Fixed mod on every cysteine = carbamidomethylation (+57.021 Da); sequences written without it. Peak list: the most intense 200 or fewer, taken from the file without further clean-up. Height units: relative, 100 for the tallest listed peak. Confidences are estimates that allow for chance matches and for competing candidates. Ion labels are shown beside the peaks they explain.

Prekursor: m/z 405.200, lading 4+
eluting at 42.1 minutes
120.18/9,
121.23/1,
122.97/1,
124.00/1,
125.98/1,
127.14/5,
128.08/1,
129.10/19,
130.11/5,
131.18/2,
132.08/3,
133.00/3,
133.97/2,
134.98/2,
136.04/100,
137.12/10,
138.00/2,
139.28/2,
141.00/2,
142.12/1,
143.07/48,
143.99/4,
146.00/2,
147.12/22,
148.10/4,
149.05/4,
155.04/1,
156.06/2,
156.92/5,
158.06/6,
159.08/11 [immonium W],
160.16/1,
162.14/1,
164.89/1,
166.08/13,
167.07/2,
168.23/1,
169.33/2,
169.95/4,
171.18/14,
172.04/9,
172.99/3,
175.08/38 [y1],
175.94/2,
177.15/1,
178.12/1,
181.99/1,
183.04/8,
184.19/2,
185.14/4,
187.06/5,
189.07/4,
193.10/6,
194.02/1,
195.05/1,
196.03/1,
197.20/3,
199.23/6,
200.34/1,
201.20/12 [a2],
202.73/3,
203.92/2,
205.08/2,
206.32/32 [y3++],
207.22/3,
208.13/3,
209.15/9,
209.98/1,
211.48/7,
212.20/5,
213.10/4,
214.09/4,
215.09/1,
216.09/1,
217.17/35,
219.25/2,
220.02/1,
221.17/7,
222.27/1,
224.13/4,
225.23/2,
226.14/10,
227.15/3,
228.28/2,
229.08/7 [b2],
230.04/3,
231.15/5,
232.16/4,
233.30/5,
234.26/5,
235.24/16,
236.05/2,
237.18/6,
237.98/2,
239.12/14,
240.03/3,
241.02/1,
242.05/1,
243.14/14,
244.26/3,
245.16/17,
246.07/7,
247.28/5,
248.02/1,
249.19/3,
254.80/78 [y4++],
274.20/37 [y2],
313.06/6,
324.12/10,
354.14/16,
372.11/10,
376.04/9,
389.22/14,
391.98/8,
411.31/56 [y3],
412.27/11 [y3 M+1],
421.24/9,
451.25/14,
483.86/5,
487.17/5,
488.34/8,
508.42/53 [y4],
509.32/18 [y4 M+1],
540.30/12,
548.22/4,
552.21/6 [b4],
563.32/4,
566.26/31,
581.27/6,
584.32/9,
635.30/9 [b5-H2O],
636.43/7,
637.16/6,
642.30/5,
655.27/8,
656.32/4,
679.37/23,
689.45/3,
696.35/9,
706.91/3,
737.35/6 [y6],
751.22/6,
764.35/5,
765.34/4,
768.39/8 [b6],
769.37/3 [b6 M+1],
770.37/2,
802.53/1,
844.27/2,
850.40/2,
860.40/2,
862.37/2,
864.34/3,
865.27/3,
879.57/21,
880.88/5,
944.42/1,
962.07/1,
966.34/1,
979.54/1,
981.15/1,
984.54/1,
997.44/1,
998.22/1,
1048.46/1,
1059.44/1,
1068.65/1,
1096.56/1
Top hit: IDWHTDLNDPHVR - 99%
Modifications: none; Chemical formula: C71H104N22O22; Calculated mass: 1616.7696 Da; Bond coverage: 8 of 12; Source protein: Sulfurtransferase (MSMEG_1809, A0QTE3); Location: 58-70; Neutral mass: 1616.771 Da

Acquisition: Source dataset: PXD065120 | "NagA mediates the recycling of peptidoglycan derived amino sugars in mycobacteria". The biological source of the sample is Mycolicibacterium smegmatis. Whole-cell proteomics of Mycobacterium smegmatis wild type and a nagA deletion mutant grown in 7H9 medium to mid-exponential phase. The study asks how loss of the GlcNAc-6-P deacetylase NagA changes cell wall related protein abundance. Recorded for this sample: material: whole cells; medium: Middlebrook 7H9; time: mid-exponential phase (OD600 0.8); genotype: wild type. Digestion was done with trypsin. Note that the instrument was Orbitrap Fusion. Low-resolution MS/MS; allow 0.5 m/z on fragment masses.